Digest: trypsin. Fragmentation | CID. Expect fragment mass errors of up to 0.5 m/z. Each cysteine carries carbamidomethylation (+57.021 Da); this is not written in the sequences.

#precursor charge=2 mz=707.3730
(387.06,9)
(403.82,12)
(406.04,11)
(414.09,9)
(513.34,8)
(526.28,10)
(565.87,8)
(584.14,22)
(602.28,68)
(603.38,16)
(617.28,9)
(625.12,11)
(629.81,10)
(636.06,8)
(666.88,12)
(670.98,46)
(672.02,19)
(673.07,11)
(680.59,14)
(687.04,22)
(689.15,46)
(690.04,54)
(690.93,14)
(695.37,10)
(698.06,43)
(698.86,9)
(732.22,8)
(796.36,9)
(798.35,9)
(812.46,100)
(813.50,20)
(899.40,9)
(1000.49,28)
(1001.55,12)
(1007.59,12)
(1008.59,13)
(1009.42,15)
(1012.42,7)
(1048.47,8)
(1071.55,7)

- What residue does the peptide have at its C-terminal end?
  K, that is, lysine.

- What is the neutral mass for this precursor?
  The calculation (m/z − 1.00728) × 2 returns 1412.731 Da.

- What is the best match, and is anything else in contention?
  AAAEAGMPVTPVTAK
Conf.: high, 99%
Close rivals: none found

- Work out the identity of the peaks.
  y8 at 812.46; b7 at 602.28; p-H2O 2+ at 698.06; y10 at 1000.49; b7-H2O at 584.14; y8 isotope at 813.50; b7 isotope at 603.38; y10 isotope at 1001.55; b9 at 798.35; b5 at 414.09; b10 at 899.40; y11 at 1071.55

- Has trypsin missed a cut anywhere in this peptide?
  Missed sites: 0.

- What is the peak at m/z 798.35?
  You are looking at b9 at m/z 798.35, which corresponds to the first 9 residues (AAAEAGMPV), charge 1+.

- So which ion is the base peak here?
  mz=812.46; ion=y8; description=the last 8 residues (PVTPVTAK), charge 1+

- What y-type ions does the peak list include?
  y8, y10 and y11.